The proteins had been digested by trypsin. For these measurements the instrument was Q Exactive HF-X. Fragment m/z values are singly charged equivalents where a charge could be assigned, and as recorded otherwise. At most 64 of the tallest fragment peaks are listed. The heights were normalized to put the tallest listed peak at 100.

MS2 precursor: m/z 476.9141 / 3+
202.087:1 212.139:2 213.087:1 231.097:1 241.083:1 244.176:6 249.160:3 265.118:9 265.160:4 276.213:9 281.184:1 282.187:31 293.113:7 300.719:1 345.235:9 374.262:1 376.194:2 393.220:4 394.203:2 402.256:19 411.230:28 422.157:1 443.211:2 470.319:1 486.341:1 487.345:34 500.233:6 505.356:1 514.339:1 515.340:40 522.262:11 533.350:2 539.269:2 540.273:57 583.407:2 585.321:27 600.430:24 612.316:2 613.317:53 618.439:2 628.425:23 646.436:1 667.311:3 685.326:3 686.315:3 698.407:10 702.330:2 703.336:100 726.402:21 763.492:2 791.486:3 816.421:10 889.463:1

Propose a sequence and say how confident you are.
R[Label:13C(6)]IS[Phospho]GLIYEETR[Label:13C(6)] (0.99)

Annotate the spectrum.
| m/z | ion |
|---|---|
| 213.087 | internal ET-H2O |
| 231.097 | internal ET |
| 265.118 | internal YE-CO |
| 265.160 | y2-NH3 |
| 276.213 | b2 |
| 282.187 | y2 |
| 293.113 | internal YE |
| 345.235 | b3-H3PO4 |
| 393.220 | y3-H2O |
| 394.203 | y3-NH3 |
| 402.256 | b4-H3PO4 |
| 411.230 | y3 |
| 422.157 | internal YEE |
| 443.211 | b3 |
| 500.233 | b4 |
| 515.340 | b5-H3PO4 |
| 522.262 | y4-H2O |
| 540.273 | y4 |
| 585.321 | a5 |
| 613.317 | b5 |
| 628.425 | b6-H3PO4 |
| 685.326 | y5-H2O |
| 686.315 | y5-NH3 |
| 698.407 | a6 |
| 703.336 | y5 |
| 726.402 | b6 |
| 791.486 | b7-H3PO4 |
| 816.421 | y6 |
| 889.463 | b7 |